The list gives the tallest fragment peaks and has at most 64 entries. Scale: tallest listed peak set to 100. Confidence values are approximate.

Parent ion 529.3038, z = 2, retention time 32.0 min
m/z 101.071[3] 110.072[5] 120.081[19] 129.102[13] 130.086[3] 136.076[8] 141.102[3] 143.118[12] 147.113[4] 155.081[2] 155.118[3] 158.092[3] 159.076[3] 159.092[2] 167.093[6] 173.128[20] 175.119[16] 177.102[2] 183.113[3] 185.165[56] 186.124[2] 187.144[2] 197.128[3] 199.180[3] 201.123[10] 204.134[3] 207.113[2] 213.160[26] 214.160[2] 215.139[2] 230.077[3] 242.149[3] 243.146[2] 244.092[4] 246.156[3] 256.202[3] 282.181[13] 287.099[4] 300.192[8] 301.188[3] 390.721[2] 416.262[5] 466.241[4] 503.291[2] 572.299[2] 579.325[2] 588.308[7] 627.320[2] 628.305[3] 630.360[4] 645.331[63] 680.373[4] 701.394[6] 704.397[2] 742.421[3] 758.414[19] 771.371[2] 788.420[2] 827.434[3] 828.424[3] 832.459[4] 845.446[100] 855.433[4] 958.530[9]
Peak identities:
- 175.119: y1 +R
- 246.156: y2 +A
- 416.262: y4 +GI
- 588.308: y5 +D[Carbamidomethyl]
- 645.331: y6 +G
- 758.414: y7 +I
- 845.446: y8 +S
- 958.530: y9 +L
- 213.160: b2 +VL
- 300.192: b3 +S
- 158.092: y1-17
- 627.320: y6-18
- 628.305: y6-17
- 827.434: y8-18
- 828.424: y8-17
- 282.181: b3-18
- 185.165: a2
- 173.128: int LS-28
- 183.113: int LS-18
- 201.123: int LS
- 230.077: int GD[Carbamidomethyl]
- 242.149: int GIA
- 287.099: int GD[Carbamidomethyl]G
Rank 1: VLSIGD[Carbamidomethyl]GIAR [fair, 75%]
Observed mass: 1056.593 Da

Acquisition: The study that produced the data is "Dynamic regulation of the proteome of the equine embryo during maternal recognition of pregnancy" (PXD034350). Species: Equus caballus. Sample details: material: embryo (conceptus). Proteins were digested with trypsin. The measurements used Q Exactive HF as the mass spectrometer and HCD for fragmentation.